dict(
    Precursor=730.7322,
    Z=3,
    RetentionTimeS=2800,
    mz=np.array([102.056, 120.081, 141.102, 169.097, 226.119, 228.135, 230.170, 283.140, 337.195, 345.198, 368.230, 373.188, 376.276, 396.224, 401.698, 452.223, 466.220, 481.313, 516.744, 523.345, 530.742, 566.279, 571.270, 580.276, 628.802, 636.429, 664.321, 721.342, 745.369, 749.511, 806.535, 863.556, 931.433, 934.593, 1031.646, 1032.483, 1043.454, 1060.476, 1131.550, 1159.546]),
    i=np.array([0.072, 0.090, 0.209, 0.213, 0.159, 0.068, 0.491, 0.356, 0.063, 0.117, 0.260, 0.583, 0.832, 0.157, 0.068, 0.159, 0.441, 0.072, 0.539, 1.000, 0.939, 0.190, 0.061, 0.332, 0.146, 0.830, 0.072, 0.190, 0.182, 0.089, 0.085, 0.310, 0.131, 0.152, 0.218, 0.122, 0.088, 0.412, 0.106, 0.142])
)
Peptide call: [+229.1629]-DREDGEEVPAGGILFK[+229.1629] (0.99)
PTMs: a TMT 6/10/11-plex tag on the N-terminus and a TMT 6/10/11-plex tag on K16 | Intensity explained: 88% | Backbone bonds with an ion: 13 of 15 | Measured neutral mass: 2189.175 Da | Specificity: one end was not made by the enzyme
Peak labels: 376.276 = y1, 523.345 = y2, 636.429 = y3, 749.511 = y4, 806.535 = y5, 863.556 = y6, 934.593 = y7, 1031.646 = y8, 345.198 = b1, 745.369 = b4, 373.188 = b4²⁺, 401.698 = b5²⁺, 931.433 = b6, 466.220 = b6²⁺, 1060.476 = b7, 530.742 = b7²⁺, 1159.546 = b8, 580.276 = b8²⁺, 628.802 = b9²⁺, 664.321 = b10²⁺, 721.342 = b12²⁺, 1043.454 = b7-NH3, 571.270 = b8-H2O²⁺, 1032.483 = a7, 1131.550 = a8, 141.102 = int PA-CO, 169.097 = int PA, 226.119 = int PAG, 228.135 = int GGI, 283.140 = int PAGG, 396.224 = int PAGGI, 102.056 = imm. E, 120.081 = imm. F, 230.170 = tag ion

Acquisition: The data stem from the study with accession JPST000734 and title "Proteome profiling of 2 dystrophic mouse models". The sample was obtained from Mus musculus. Sample conditions: strain: C57BL/6 background; material: tibialis anterior muscle; health: mixed: healthy and Duchenne muscular dystrophy models; multiplexed genotypes: wild type, mdx, mdx52 (3 mice each); fraction: IEF fraction 25. Peptides were produced with trypsin as the protease. Acquisition details: instrument Q Exactive, fragmentation HCD.